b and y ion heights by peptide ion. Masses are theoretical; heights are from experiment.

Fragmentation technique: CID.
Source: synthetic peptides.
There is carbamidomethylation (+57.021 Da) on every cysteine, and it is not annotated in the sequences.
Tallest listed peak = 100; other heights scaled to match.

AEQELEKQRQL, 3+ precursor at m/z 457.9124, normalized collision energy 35
132.1019 1 y1
201.0870 11 b2
260.1605 1 y2
329.1456 1 b3
336.7112 2 y5^2+
401.2325 6 y6^2+
414.7085 2 b7^2+
416.2616 1 y3
478.7378 1 b8^2+
522.2958 12 y8^2+
544.3202 2 y4
556.7884 1 b9^2+
571.2722 1 b5
586.3251 100 y9^2+
620.8177 2 b10^2+
650.8464 12 y10^2+
672.4152 1 y5
700.3148 1 b6
801.4577 1 y6
828.4098 1 b7
914.5418 1 y7

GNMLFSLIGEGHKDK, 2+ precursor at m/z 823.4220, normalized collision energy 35
262.1397 7 y2
303.1122 15 b3
385.6932 1 y7^2+
390.2347 5 y3
416.1962 7 b4
442.2352 2 y8^2+
527.2936 8 y4
542.2933 4 y10^2+
563.2646 8 b5
584.3151 27 y5
615.8275 14 y11^2+
650.2966 2 b6
672.3695 15 y12^2+
692.8557 5 b13^2+
713.3577 15 y6
737.8898 22 y13^2+
750.3692 39 b14^2+
763.3807 9 b7
770.3792 100 y7
876.4648 9 b8
883.4632 53 y8
933.4863 5 b9
996.5472 25 y9
1062.5288 6 b10
1083.5793 73 y10
1119.5503 3 b11
1230.6477 67 y11
1256.6093 15 b12
1343.7318 8 y12
1384.7042 20 b13
1474.7722 1 y13
1499.7311 11 b14

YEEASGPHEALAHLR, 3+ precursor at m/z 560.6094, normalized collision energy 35
175.1190 1 y1
213.1346 1 y3^2+
288.2030 1 y2
293.1132 13 b2
305.1952 1 y5^2+
340.7137 1 y6^2+
405.2350 1 y7^2+
422.1558 4 b3
425.2619 4 y3
436.1827 1 b8^2+
473.7645 1 y8^2+
493.1929 2 b4
496.2990 2 y4
500.7040 4 b9^2+
522.2909 3 y9^2+
536.2225 1 b10^2+
550.8016 10 y10^2+
580.2249 1 b5
592.7646 1 b11^2+
594.3176 16 y11^2+
609.3831 1 y5
628.2831 1 b12^2+
629.8362 21 y12^2+
637.2464 1 b6
680.4202 5 y6
694.3575 100 y13^2+
734.2991 1 b7
753.3546 1 b14^2+
758.8788 14 y14^2+
809.4628 1 y7
871.3581 1 b8
946.5217 1 y8
1000.4007 1 b9
1043.5745 1 y9
1071.4377 1 b10
1100.5959 1 y10
1187.6279 1 y11

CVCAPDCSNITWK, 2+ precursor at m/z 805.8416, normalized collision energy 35
260.1064 5 b2
333.1921 3 y2
374.7030 3 y6^2+
420.1370 21 b3
434.2398 19 y3
491.1741 23 b4
512.2318 4 y8^2+
547.3239 5 y4
560.7582 8 y9^2+
588.2269 4 b5
596.2768 4 y10^2+
661.3668 4 y5
676.2921 16 y11^2+
703.2538 4 b6
748.3988 12 y6
863.2845 4 b7
908.4294 7 y7
950.3165 2 b8
1023.4564 3 y8
1064.3594 3 b9
1120.5092 100 y9
1177.4435 15 b10
1191.5463 27 y10
1278.4912 3 b11
1351.5769 23 y11
1450.6454 1 y12
1464.5704 3 b12

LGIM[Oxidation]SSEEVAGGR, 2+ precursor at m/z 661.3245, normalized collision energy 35
232.1404 4 y2
284.1969 8 b3
289.1619 26 y3
359.1799 1 y7^2+
360.1990 46 y4
431.2323 21 b4
446.2120 1 y9^2+
459.2674 27 y5
518.2643 5 b5
519.7297 26 y10^2+
576.2717 33 y11^2+
588.3100 31 y6
604.7824 13 y12^2+
605.2963 13 b6
717.3526 36 y7
734.3389 7 b7
804.3846 43 y8
863.3815 11 b8
891.4166 100 y9
962.4500 21 b9
1033.4871 19 b10
1038.4520 48 y10
1090.5085 5 b11
1147.5299 1 b12
1151.5361 1 y11
1208.5576 5 y12